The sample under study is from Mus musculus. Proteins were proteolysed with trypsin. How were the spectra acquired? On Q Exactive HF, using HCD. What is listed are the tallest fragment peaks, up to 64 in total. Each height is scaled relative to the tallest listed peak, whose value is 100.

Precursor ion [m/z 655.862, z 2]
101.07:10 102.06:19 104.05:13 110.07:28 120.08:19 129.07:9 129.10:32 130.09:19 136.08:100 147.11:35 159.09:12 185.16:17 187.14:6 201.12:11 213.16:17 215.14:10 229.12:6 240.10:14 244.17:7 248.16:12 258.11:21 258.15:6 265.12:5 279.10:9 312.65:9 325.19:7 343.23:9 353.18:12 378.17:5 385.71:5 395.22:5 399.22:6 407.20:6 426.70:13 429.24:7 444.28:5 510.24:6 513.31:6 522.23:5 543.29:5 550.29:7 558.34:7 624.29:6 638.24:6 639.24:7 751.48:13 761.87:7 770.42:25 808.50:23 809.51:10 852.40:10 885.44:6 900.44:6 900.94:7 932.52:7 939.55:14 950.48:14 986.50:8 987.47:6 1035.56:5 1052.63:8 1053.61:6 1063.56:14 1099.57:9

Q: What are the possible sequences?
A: GAEFREFLLTK 0.99

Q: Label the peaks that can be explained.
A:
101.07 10 a2
102.06 19 immonium E
104.05 13 ?
110.07 28 ?
120.08 19 immonium F
129.07 9 b2
129.10 32 y1-H2O
130.09 19 y1-NH3
136.08 100 ?
147.11 35 y1
159.09 12 ?
185.16 17 ?
187.14 6 ?
201.12 11 ?
213.16 17 ?
215.14 10 ?
229.12 6 ?
240.10 14 b3-H2O
244.17 7 ?
248.16 12 y2
258.11 21 b3
258.15 6 ?
265.12 5 ?
279.10 9 ?
312.65 9 ?
325.19 7 ?
343.23 9 y3-H2O
353.18 12 ?
378.17 5 ?
385.71 5 ?
395.22 5 ?
399.22 6 ?
407.20 6 ?
426.70 13 ?
429.24 7 ?
444.28 5 ?
510.24 6 ?
513.31 6 ?
522.23 5 ?
543.29 5 ?
550.29 7 ?
558.34 7 ?
624.29 6 ?
638.24 6 ?
639.24 7 ?
751.48 13 ?
761.87 7 ?
770.42 25 ?
808.50 23 ?
809.51 10 ?
852.40 10 ?
885.44 6 ?
900.44 6 ?
900.94 7 ?
932.52 7 ?
939.55 14 ?
950.48 14 b8
986.50 8 ?
987.47 6 ?
1035.56 5 a9
1052.63 8 ?
1053.61 6 y8
1063.56 14 b9
1099.57 9 ?
Probable second peptide in the scan: YDVYLINPQGK/2 at m/z 655.34, with b2 279.10, b3 378.17, y4 429.24, y5 543.29, y8 932.52